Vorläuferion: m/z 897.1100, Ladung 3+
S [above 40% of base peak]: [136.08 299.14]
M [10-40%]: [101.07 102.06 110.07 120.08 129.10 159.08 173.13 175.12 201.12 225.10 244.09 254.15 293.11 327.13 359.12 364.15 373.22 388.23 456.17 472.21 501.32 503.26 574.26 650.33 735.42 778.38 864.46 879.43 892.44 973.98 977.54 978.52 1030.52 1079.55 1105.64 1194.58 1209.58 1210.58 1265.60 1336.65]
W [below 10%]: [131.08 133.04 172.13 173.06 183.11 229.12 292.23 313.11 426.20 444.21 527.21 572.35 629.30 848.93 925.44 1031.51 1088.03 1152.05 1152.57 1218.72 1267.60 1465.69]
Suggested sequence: ASLNGADIYSGC[Carbamidomethyl]C[Carbamidomethyl]TLKIEYAKPTR as its M+1 isotope
Conf.: 55%
Could also be: ASLN[Deamidated]GADIYSGC[Carbamidomethyl]C[Carbamidomethyl]TLKIEYAKPTR (confidence 35%)
Source protein: Heterogeneous nuclear ribonucleoprotein L (HNRNPL, P14866)
Interpreted peaks under the best match: y_1 = 175.12 | y_3 = 373.22 | y_4 = 501.32 | y_5 = 572.35 | y_6 = 735.42 | y_7 = 864.46 | y_8 = 977.54 | y_9 = 1105.64 | y_10 = 1218.72 | y_14 2+ = 848.93 | y_15 2+ = 892.44 | y_16 2+ = 973.98 | y_17 2+ = 1030.52 | y_18 2+ = 1088.03 | y_20 2+ = 1152.05 | b_2 = 159.08 | b_7 = 629.30 | b_3-H2O = 254.15 | b_5-NH3 = 426.20 | a_2 = 131.08 | internal-SL-CO = 173.13 | internal-SL-H2O = 183.11 | internal-SL = 201.12 | internal-DI = 229.12 | internal-GAD = 244.09 | internal-EY = 293.11 | internal-EYA = 364.15 | immonium E = 102.06 | immonium C(cam) = 133.04 | immonium Y = 136.08

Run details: Sample organism: Homo sapiens. Experimental condition: material: peripheral blood mononuclear cells; treatment: untreated control; extract: nuclear proteins; method: Q Exactive LC-MS/MS. Cleaved with trypsin. The spectra were recorded with HCD fragmentation.